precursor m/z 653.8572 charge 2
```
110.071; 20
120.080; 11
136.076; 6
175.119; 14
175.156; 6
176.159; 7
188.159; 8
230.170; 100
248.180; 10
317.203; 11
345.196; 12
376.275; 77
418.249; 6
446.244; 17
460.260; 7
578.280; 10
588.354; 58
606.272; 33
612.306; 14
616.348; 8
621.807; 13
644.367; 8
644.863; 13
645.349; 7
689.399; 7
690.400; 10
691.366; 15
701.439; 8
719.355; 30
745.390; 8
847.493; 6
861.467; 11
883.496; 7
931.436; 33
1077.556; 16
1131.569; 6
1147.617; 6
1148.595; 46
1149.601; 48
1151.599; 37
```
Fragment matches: {"230.170": "tag ion", "317.203": "b1", "376.275": "y1", "418.249": "a2", "446.244": "b2", "578.280": "a3", "588.354": "y3", "606.272": "b3", "691.366": "a4", "701.439": "y4", "719.355": "b4", "861.467": "y5", "931.436": "b6"}
Match: [+229.1629]-SEC[+57.0215]LPDK[+229.1629] (very strong, 99%)
PTMs: a TMT 6/10/11-plex tag on the N-terminus, carbamidomethylation on C3 and a TMT 6/10/11-plex tag on K7
Explained intensity: 53%
Cleavages seen: 5 of 6
Source protein: protein-histidine N-methyltransferase (METTL18, A0A8V0YH60)
Residues: 207-213
Taxon: Gallus gallus
Observed mass: 1305.700 Da
Order not shown by the fragments: P5-D6

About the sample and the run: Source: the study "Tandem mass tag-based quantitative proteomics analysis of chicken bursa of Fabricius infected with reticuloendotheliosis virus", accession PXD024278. The sample was prepared from Gallus gallus. The peptides result from digestion with trypsin. Measured on Q Exactive Plus (HCD).